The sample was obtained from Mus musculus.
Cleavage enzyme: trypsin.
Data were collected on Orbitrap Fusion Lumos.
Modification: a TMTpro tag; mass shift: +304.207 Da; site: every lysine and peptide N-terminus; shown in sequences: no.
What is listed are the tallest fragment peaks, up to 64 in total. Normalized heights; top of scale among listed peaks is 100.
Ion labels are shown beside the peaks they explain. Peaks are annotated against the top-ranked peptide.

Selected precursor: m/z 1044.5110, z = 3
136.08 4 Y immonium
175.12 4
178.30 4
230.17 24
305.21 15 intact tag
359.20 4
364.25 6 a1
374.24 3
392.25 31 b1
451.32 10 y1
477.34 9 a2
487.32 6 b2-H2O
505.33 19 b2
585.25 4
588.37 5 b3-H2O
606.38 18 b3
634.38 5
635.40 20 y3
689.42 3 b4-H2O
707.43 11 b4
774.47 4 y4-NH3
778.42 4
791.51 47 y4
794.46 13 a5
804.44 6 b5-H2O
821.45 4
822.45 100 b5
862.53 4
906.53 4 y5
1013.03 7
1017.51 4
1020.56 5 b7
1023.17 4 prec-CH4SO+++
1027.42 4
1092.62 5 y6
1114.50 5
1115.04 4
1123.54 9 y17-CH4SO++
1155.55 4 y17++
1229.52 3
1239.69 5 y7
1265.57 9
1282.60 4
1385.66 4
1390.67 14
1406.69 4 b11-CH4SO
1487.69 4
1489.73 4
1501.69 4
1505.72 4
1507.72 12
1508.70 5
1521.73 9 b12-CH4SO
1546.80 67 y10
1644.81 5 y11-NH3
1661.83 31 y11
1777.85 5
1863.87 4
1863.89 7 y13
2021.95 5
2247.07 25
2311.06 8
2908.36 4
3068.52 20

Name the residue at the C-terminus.
K (lysine).

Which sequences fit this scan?
SITTDPTM(ox)TSDN(deam)GSYFWDRPSK
Estimated confidence: high, 95%

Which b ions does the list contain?
b1, b2, b3, b4, b5 and b7.

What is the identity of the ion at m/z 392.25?
m/z 392.25: b1, the first residue (S), charge 1+.

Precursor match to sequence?
The calculated m/z equals 1044.5090; accordingly, the error equals +2.0 ppm.